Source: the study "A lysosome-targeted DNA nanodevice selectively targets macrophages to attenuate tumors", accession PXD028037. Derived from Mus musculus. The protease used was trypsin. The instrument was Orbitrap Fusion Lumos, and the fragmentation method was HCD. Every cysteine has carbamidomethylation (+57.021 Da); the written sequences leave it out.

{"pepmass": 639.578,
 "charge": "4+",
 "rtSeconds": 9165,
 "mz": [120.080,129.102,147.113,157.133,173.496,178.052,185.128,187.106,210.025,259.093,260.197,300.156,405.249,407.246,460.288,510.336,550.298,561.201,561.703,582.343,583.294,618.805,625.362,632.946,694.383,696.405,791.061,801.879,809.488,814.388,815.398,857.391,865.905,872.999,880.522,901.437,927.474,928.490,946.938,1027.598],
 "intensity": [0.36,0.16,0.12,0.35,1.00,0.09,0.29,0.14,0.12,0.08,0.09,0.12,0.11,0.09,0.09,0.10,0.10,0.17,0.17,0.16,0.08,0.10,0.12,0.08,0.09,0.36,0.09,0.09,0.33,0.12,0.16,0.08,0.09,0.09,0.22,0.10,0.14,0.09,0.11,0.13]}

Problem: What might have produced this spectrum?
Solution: LADVDKDGLLDDEEFALAN(deam)HLIK
P(correct): 98%

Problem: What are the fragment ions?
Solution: {"120.080": "F immonium", "129.102": "y1-H2O", "147.113": "y1", "157.133": "a2", "185.128": "b2", "259.093": "internal EE", "260.197": "y2", "300.156": "b3", "405.249": "y7^2", "510.336": "y4", "625.362": "y5", "696.405": "y6", "791.061": "y21^3", "809.488": "y7", "814.388": "b8", "880.522": "y8", "927.474": "b9", "1027.598": "y9"}